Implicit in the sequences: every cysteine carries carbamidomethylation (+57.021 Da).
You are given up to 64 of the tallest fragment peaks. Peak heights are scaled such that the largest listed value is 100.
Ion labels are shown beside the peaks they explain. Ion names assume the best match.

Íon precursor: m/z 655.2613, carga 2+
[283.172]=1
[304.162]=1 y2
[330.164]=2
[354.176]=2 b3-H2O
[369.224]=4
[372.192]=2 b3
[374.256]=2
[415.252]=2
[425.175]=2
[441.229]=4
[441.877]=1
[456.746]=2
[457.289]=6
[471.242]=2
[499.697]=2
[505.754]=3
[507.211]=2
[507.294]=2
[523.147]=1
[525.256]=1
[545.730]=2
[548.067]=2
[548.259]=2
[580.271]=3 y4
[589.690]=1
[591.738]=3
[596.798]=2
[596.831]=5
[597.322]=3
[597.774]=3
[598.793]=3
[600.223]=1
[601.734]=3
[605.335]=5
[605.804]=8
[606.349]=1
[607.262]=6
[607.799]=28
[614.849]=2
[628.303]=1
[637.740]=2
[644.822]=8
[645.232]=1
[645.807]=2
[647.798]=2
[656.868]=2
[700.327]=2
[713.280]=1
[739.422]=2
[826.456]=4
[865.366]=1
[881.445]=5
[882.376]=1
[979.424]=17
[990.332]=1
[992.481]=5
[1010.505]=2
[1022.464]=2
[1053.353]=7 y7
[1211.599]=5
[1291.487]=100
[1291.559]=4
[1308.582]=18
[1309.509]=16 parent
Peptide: QKDY(ph)DFEER
Confidence: very likely, 90%
Precursor error: +4.3 ppm | Matched intensity: 9% | Backbone bonds with an ion: 4 of 8 | Organism: Homo sapiens | Measured neutral mass: 1308.508 Da | Order not shown by the fragments: Q1-K2, Y4-D5, F6-E7, E8-R9

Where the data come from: Taxonomy: Homo sapiens. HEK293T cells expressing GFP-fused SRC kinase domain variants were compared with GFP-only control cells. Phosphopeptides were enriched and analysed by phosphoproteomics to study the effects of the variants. The peptides result from digestion with trypsin.